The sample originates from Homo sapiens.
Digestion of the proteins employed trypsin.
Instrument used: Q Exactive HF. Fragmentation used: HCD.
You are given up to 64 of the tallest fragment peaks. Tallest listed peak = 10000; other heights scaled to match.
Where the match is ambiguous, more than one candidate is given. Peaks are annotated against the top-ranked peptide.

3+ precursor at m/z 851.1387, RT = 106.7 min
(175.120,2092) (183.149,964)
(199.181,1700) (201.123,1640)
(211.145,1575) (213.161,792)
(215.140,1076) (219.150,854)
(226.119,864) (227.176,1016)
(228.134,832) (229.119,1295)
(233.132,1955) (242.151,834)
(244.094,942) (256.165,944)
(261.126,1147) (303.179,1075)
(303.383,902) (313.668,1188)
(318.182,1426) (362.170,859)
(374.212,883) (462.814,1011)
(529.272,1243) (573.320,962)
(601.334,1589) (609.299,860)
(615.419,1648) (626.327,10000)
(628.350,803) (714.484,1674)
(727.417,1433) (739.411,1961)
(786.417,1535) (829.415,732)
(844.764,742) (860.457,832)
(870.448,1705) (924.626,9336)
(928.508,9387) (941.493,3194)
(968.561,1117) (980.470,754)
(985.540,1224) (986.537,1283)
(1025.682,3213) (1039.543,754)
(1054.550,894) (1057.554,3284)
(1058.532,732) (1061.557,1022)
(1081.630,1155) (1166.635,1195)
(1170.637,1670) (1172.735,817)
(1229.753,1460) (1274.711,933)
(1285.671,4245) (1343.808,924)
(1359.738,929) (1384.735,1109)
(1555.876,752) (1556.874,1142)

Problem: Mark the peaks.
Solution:
175.12 → y1 +R
615.42 → y5
714.48 → y6 +V
924.63 → y8 +PL
462.81 → y8++
1025.68 → y9 +T
1172.74 → y10 +F
1229.75 → y11 +G
1343.81 → y12 +N
261.13 → b2 +M(ox)I
374.21 → b3 +L
601.33 → b5 +NL
233.13 → a2

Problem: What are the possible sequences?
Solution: M(ox)ILNLTQSSGFNGFTPLVTLLLR (high)

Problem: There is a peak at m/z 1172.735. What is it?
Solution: The peak at m/z 1172.735 is assigned to y10, which represents the last 10 residues (FTPLVTLLLR), charge 1+.